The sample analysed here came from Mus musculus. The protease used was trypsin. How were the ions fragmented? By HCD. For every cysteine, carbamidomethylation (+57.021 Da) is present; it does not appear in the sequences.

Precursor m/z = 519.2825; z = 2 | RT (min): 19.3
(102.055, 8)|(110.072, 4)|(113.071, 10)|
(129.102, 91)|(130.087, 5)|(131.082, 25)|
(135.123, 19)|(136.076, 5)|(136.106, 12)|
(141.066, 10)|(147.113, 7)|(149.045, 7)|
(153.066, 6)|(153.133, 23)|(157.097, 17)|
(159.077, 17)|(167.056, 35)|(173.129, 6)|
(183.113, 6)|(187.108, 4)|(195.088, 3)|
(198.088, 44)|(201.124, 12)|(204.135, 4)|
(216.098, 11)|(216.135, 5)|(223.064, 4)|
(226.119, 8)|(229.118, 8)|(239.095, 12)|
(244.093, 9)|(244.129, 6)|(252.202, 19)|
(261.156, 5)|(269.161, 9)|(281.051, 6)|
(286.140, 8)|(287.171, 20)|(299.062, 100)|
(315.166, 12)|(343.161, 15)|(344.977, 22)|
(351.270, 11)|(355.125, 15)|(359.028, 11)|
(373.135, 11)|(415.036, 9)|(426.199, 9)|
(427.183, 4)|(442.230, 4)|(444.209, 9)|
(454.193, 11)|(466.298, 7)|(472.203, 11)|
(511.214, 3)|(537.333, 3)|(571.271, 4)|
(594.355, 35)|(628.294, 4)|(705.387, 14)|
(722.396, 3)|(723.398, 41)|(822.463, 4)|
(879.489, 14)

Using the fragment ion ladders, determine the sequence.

Since the precursor at m/z 519.2825 has charge 2+, its neutral mass is 1036.550 Da.

The y series goes from the C-terminus, and its starting value is water plus a proton (19.018):
y1 153.133: +134.115 = K(+6.02)
y2 252.202: +99.069 = V
y3 351.270: +99.068 = V
y4 466.298: +115.028 = D
y5 537.333: +71.035 = A
y6 594.355: +57.022 = G
y7 723.398: +129.043 = E
y8 822.463: +99.065 = V
y9 879.489: +57.026 = G
Remaining mass between the last y ion and MH+: 158.07 = a mass that would fit A + S, or G + T

b series, read from the N-terminus, beginning at a proton (1.007):
b2 159.077: +158.070 = a mass that would fit A + S, or G + T
b3 216.098: +57.021 = G
b4 315.166: +99.068 = V
b5 444.209: +129.043 = E

These singly charged ions give only part of the sequence: [158.070]GVEGADVVK[+6.0201].

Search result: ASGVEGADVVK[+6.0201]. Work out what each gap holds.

158.070 = AS (calculated 158.069)
Whole peptide: calculated 1036.550 Da, measured 1036.550.

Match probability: 0.99
Interpreted peaks: y(1) 153.13 | y(2) 252.20 | y(3) 351.27 | y(4) 466.30 | y(5) 537.33 | y(6) 594.36 | y(7) 723.40 | y(8) 822.46 | y(9) 879.49 | b(2) 159.08 | b(3) 216.10 | b(4) 315.17 | b(5) 444.21 | y(1)-H2O 135.12 | y(1)-NH3 136.11 | y(7)-H2O 705.39 | b(2)-H2O 141.07 | b(3)-H2O 198.09 | b(5)-H2O 426.20 | a(2) 131.08 | a(4) 287.17 | internal SGV-H2O 226.12 | internal GAD 244.09 | internal SGV 244.13 | internal GVE 286.14 | internal GVEG 343.16 | internal EGAD 373.14 | E immonium 102.06